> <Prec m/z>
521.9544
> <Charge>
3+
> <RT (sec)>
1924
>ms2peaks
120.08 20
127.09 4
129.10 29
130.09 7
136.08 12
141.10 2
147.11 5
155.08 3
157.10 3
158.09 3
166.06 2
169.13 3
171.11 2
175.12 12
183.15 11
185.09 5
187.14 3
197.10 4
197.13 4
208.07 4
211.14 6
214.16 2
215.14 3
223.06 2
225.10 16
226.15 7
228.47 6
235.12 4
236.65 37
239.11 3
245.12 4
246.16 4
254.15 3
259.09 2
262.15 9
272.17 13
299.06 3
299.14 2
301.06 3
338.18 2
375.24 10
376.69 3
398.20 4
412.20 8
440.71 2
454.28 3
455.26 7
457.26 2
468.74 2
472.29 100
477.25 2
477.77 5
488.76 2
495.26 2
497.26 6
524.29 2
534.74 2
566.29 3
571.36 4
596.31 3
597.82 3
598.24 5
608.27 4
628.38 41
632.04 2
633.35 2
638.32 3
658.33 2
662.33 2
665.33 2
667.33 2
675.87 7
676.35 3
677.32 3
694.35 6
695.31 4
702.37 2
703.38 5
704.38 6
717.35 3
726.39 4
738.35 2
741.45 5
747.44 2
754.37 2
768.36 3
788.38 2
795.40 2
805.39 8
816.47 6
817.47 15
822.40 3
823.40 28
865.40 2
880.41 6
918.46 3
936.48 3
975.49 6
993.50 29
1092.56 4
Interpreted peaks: internal-GV-CO (129.10) | internal-GV (157.10) | y1-NH3 (158.09) | internal-VP-CO (169.13) | internal-IG (171.11) | y1 (175.12) | internal-PI-CO (183.15) | internal-VP (197.13) | internal-PI (211.14) | b2 (226.15) | internal-PH (235.12) | y4++ (236.65) | internal-HT (239.11) | y2-NH3 (245.12) | internal-GVP (254.15) | internal-EE (259.09) | y2 (262.15) | y3 (375.24) | b7++ (412.20) | y4-H2O (454.28) | y4-NH3 (455.26) | b8++ (468.74) | y4 (472.29) | b9++ (497.26) | y5 (571.36) | y6 (628.38) | b6-H2O (676.35) | b6-NH3 (677.32) | b6 (694.35) | y7 (741.45) | a7 (795.40) | b7-H2O (805.39) | b7 (823.40) | b8-H2O (918.46) | b8 (936.48) | b9-H2O (975.49) | b9 (993.50) | b10 (1092.56)
Likeliest peptide: KPHTTEEIGVPISR
Conf.: firm, 99%
PTMs: none
Monoisotopic mass: 1562.8417 Da
Explained intensity: 62%
Bonds covered: 9 of 13
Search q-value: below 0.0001
From protein: Ubiquitin carboxyl-terminal hydrolase 36 (USP36, Q9P275)
Protein positions: 478-491
Protein's organism: Homo sapiens
Order not fixed by the main ion series: K1-P2, H3-E6

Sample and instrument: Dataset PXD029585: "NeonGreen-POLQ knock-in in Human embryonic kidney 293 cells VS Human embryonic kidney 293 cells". In terms of species, the sample is from Homo sapiens. Digestion was done with trypsin. MS/MS on Orbitrap Exploris 480, fragmentation by HCD.